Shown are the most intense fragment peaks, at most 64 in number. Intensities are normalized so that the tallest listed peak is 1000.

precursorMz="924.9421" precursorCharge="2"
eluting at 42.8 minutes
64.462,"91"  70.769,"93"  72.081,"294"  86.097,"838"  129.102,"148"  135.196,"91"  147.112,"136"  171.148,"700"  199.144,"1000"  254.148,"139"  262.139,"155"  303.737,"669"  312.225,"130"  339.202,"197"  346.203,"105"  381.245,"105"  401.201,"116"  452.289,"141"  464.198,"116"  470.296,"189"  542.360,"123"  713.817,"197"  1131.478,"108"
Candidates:
* VVISAIEEDDDAKSDDK | 0.90
Molecular formula: C76H125N19O34 | Precursor mass error: +3.3 ppm | Bonds covered: 6 of 16 | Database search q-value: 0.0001 | Species: Fructobacillus tropaeoli | Measured neutral mass: 1847.870 Da | Residues whose order the peaks leave open: S4-A5, I6-K13, S14-D15
Fragment ions: y1 147.112, y2 262.139, y4 464.198, b2 199.144, b3 312.225, b5 470.296, y1-18 129.102, b4-18 381.245, b5-18 452.289, a2 171.148, SAIE internal 401.201, imm. V 72.081, imm. L/I 86.097

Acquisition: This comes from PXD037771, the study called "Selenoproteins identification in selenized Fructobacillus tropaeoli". Organism of origin: Fructobacillus tropaeoli. Protein cleavage by trypsin. Fragmentation by HCD; spectra measured on Q Exactive HF.